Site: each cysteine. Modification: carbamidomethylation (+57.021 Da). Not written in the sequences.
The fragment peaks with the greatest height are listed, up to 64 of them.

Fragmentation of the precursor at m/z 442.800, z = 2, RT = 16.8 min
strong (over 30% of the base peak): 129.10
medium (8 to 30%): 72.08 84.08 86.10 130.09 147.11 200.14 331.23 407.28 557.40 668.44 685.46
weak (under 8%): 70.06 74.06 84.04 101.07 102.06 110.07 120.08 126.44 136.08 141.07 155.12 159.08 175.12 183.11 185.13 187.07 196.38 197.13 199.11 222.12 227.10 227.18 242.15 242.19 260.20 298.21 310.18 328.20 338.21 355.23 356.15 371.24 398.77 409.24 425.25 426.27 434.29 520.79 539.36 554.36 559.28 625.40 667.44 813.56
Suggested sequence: AKQLLALK
Conf.: 99%
Runners-up: nothing close
Calculated monoisotopic mass: 883.5855 Da | Intensity explained: 82% | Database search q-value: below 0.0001 | Observed mass: 883.585 Da
Ions assigned:
* 84.04 = Q-17 immonium
* 84.08 = K-17 immonium
* 86.10 = L/I immonium
* 101.07 = Q immonium
* 129.10 = y1-18
* 130.09 = y1-17
* 147.11 = y1
* 183.11 = b2-17
* 185.13 = int. LA
* 200.14 = b2
* 227.18 = int. LL
* 242.15 = int. QL
* 242.19 = y2-18
* 260.20 = y2
* 298.21 = int. LLA
* 310.18 = b3-18
* 328.20 = b3
* 331.23 = y3
* 355.23 = int. QLL
* 398.77 = y7-17^2
* 407.28 = y7^2
* 426.27 = int. QLLA
* 434.29 = precursor-17^2
* 554.36 = b5
* 557.40 = y5
* 625.40 = b6
* 668.44 = y6-17
* 685.46 = y6
* 813.56 = y7

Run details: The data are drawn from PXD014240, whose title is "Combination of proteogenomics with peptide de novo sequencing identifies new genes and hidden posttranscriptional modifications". Organism(s): Sordaria macrospora. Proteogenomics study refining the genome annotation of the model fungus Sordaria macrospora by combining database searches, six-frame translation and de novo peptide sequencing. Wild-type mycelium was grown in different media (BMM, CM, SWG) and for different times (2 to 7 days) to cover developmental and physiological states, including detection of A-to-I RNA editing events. Experimental condition: strain: R19027 (wild type); genotype: wild type; genome: PRJNA391581; material: mycelium; time: 7 days; medium: BMM liquid medium; method: trypsin digestion, pH 8. Proteolysis was carried out with trypsin.